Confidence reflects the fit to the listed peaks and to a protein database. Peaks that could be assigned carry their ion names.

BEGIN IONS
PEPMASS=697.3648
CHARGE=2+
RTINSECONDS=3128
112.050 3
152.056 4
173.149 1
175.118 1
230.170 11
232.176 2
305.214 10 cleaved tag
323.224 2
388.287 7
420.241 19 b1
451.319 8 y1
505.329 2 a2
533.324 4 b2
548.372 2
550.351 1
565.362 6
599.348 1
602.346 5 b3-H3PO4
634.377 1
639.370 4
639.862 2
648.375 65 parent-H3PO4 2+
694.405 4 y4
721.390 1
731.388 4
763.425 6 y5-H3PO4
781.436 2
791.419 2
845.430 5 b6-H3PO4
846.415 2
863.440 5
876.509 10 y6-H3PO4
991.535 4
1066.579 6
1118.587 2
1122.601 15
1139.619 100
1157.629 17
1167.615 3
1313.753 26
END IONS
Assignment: [TMTpro]-DLS[Phospho]DAGK[TMTpro]
Probability: 0.98
Alternatives: none found
PTMs: a TMTpro tag on the N-terminus, phosphorylation on S3 and a TMTpro tag on K7 | Theoretical neutral mass: 1392.7147 Da | Backbone bonds with an ion: 4 of 6 | Protein: IQ motif and SEC7 domain-containing protein 2 (Iqsec2, Q5DU25) | Position in protein: 1136-1142 | Taxon: Mus musculus | Precursor neutral mass: 1392.715 Da

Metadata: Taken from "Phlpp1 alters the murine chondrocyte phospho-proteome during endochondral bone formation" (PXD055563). The sample is from Mus musculus. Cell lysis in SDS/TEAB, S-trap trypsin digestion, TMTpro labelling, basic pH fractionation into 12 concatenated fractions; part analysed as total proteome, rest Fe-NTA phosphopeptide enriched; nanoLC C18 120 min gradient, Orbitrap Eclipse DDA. Proteins were subjected to digestion with trypsin.